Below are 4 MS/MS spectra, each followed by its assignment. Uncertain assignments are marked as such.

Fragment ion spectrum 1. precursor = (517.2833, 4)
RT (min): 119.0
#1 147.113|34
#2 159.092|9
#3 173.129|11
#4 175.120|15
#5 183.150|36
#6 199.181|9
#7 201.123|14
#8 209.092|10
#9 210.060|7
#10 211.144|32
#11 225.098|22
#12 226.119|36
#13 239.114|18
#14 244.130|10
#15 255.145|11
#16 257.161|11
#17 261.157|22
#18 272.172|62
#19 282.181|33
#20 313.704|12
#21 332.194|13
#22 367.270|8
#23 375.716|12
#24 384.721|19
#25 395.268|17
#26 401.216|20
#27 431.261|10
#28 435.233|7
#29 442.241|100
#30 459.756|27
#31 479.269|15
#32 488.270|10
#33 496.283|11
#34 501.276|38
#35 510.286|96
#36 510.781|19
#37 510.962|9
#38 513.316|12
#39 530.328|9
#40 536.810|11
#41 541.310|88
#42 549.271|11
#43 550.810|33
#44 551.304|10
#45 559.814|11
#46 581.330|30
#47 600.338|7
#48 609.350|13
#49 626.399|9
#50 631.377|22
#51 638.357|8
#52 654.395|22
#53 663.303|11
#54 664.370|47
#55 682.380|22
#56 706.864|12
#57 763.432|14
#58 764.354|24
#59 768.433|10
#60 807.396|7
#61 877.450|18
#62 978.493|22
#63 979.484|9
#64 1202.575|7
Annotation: 175.120 = y1 | 255.145 = y2-NH3 | 272.172 = y2 | 401.216 = y3 | 435.233 = internal PLSH | 442.241 = b4 | 513.316 = a5 | 541.310 = b5 | 549.271 = y9-H2O++ | 626.399 = a6 | 654.395 = b6 | 663.303 = y5 | 706.864 = y12++ | 764.354 = y6 | 877.450 = y7 | 978.493 = y8 | 1202.575 = y10
Likeliest peptide: LRGDVLPLSHTITFDEPR 99%

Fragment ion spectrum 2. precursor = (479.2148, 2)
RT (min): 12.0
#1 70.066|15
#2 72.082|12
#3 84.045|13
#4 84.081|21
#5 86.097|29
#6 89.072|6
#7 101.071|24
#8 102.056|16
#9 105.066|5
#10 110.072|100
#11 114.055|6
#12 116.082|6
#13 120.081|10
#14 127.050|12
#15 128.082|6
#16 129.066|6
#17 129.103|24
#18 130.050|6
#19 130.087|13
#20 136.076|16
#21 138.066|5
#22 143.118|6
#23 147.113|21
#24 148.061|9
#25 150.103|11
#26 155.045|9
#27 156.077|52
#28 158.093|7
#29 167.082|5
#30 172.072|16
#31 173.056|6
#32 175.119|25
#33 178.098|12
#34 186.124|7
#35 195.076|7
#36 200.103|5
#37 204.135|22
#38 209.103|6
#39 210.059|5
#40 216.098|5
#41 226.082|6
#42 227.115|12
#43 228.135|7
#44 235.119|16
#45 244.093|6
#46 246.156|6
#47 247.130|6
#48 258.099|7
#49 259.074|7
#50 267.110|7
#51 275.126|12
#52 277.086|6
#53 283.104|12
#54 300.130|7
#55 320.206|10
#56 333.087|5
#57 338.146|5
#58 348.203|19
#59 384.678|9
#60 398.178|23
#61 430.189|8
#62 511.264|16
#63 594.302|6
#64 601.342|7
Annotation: 84.045 = immonium Q-NH3 | 86.097 = immonium L/I | 101.071 = immonium Q | 110.072 = immonium H | 138.066 = y1-H2O | 155.045 = b2-NH3 | 156.077 = y1 | 172.072 = b2 | 209.103 = y2-H2O | 227.115 = y2 | 283.104 = b3-NH3 | 300.130 = b3 | 398.178 = y4 | 511.264 = y5 | 594.302 = y6-CH4SO
Likeliest peptide: GNQM[Oxidation]LGNAH 99%

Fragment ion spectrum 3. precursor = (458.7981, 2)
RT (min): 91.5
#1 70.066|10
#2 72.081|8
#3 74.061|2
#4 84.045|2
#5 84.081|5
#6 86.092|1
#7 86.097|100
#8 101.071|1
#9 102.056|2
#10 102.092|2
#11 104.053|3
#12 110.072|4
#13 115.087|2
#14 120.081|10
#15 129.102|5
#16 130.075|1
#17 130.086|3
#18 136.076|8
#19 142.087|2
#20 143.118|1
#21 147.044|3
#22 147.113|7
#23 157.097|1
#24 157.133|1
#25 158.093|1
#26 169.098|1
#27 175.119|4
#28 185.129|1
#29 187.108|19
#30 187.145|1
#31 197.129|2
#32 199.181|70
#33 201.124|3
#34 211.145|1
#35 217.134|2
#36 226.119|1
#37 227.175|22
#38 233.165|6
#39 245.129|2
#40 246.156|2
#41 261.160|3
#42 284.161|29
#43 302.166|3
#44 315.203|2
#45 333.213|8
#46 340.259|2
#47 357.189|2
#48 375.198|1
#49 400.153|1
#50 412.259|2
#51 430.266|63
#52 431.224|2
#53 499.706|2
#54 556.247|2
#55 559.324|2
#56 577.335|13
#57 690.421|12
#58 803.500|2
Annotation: 70.066 = immonium P | 84.081 = immonium K-NH3 | 86.097 = immonium L/I | 120.081 = immonium F | 129.102 = y1-H2O | 130.086 = y1-NH3 | 147.113 = y1 | 199.181 = a2 | 217.134 = internal FP-CO | 227.175 = b2 | 233.165 = internal LF-CO | 245.129 = internal FP | 261.160 = internal LF | 284.161 = internal PK[Carboxymethyl] | 315.203 = y2-H2O | 333.213 = y2 | 340.259 = b3 | 430.266 = y3 | 559.324 = y4-H2O | 577.335 = y4 | 690.421 = y5 | 803.500 = y6
Likeliest peptide: LILFPK[Carboxymethyl]K 75%

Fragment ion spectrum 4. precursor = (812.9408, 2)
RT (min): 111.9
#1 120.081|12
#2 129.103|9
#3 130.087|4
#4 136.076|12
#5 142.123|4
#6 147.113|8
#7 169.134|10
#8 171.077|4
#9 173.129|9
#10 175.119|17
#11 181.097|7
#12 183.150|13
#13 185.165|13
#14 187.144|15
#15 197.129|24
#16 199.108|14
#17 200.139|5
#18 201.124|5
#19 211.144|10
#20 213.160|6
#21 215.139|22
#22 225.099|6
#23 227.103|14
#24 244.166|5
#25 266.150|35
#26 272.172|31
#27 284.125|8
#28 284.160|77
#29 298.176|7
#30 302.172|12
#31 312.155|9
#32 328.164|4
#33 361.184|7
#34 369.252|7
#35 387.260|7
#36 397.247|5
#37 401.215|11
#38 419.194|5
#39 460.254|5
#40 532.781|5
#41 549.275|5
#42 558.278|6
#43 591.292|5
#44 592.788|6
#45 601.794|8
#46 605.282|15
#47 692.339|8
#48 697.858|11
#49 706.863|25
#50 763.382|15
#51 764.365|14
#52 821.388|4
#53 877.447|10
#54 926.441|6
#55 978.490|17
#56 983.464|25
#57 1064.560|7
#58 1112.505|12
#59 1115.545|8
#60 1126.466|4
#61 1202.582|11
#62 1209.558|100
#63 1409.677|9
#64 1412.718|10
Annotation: 120.081 = immonium F | 175.119 = y1 | 185.165 = a2 | 213.160 = b2 | 272.172 = y2 | 298.176 = internal PLS | 401.215 = y3 | 549.275 = y9-H2O++ | 558.278 = y9++ | 592.788 = y10-H2O++ | 601.794 = y10++ | 697.858 = y12-H2O++ | 706.863 = y12++ | 764.365 = y6 | 877.447 = y7 | 978.490 = y8 | 1115.545 = y9 | 1202.582 = y10 | 1412.718 = y12
Likeliest peptide: VLPLSHTITFDEPR 99%

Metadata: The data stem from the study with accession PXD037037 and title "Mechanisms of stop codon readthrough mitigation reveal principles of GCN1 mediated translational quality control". The study covers Caenorhabditis elegans and Homo sapiens. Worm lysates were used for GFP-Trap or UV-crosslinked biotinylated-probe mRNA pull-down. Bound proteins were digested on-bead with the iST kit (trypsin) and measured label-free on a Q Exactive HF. Enzymatic digestion was performed using trypsin. The instrument in this experiment was Q Exactive HF; ions were fragmented by HCD.